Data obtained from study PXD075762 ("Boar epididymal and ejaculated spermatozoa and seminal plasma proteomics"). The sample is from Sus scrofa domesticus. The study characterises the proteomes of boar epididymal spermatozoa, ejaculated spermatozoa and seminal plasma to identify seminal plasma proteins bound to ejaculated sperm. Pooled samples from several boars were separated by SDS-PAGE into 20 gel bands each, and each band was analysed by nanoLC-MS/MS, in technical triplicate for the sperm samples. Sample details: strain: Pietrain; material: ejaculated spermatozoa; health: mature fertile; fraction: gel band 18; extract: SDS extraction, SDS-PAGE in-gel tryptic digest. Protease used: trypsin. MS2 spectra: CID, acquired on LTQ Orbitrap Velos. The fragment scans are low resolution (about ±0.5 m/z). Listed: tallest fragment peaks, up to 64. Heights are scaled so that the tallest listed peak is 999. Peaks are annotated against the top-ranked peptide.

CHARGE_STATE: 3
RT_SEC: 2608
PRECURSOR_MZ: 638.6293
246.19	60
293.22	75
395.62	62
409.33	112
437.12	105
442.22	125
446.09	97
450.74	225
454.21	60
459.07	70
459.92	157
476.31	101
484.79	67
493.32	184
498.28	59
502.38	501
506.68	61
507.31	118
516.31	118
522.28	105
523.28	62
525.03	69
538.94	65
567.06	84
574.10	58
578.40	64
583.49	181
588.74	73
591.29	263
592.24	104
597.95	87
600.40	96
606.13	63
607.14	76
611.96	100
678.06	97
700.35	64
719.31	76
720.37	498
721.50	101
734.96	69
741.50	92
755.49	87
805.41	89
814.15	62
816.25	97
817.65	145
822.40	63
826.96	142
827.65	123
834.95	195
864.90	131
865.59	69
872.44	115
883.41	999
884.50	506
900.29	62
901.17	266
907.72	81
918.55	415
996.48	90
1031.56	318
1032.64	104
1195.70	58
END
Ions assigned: 246.19 y(2) | 476.31 y(4) | 591.29 y(5) | 720.37 y(6) | 883.41 y(7) | 442.22 y(7)++ | 996.48 y(8) | 816.25 y(13)++ | 872.44 y(14)++ | 901.17 y(15)++ | 409.33 b(7)++ | 918.55 b(8) | 459.92 b(8)++ | 1031.56 b(9) | 516.31 b(9)++ | 834.95 b(14)++ | 450.74 b(8)-H2O++ | 507.31 b(9)-H2O++ | 597.95 b(10)++ or y(10)-H2O++ | 592.24 y(5) isotope | 721.50 y(6) isotope | 1032.64 b(9) isotope
Ranked matches:
1. LGLM(+15.99)RDDTIYEDDDVK, 0.99
Mods: oxidation on M4
Elemental formula: C80H128N20O32S
Calculated monoisotopic mass: 1912.8724 Da
Error: -3.3 ppm
Explained intensity: 51%
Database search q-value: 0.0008
Protein's organism: Sus scrofa
Precursor neutral mass: 1912.866 Da
Order not shown by the fragments: M4-D7, V15-K16